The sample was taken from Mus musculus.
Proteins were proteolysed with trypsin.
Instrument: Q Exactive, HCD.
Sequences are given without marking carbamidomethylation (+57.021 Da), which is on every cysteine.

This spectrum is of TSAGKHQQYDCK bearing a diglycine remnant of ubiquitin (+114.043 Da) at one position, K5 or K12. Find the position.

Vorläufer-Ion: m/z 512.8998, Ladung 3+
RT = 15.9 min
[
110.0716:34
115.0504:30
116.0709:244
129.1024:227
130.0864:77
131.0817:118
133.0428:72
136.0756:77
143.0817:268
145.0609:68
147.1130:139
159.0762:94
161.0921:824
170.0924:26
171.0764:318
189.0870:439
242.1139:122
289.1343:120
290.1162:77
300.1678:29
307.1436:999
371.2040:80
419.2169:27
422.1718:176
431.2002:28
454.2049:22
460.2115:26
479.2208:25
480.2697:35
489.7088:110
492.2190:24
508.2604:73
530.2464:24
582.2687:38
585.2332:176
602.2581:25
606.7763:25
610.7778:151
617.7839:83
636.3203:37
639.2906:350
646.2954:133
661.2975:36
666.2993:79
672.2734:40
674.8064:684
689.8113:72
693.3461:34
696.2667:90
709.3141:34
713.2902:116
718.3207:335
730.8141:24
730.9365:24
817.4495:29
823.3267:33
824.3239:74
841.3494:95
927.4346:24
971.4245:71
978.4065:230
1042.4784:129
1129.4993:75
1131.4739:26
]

Putting the modification on K5 matches y2 at 307.1436, y4 at 585.2332 and y7 at 978.4065; putting it on K12 does not. The site is K5: TSAGK(+114.04)HQQYDCK.

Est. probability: 0.99
What each peak is:
110.0716	imm(H)
129.1024	y1-H2O
130.0864	y1-NH3
131.0817	internal SA-CO
133.0428	imm(C(cam))
136.0756	imm(Y)
147.1130	y1
159.0762	internal SA
161.0921	a2
171.0764	b2-H2O
189.0870	b2
242.1139	b3-H2O
289.1343	y2-H2O
290.1162	y2-NH3
300.1678	internal GK(+114.04)
307.1436	y2
371.2040	internal AGK(+114.04)
422.1718	y3
479.2208	y11^3
489.7088	y7^2
508.2604	internal K(+114.04)HQ
585.2332	y4
602.2581	y8-NH3^2
606.7763	b10-H2O^2
610.7778	y8^2
636.3203	internal K(+114.04)HQQ
639.2906	y9^2
666.2993	y10-NH3^2
674.8064	y10^2
696.2667	y5-NH3
709.3141	y11-H2O^2
713.2902	y5
718.3207	y11^2
824.3239	y6-NH3
841.3494	y6
978.4065	y7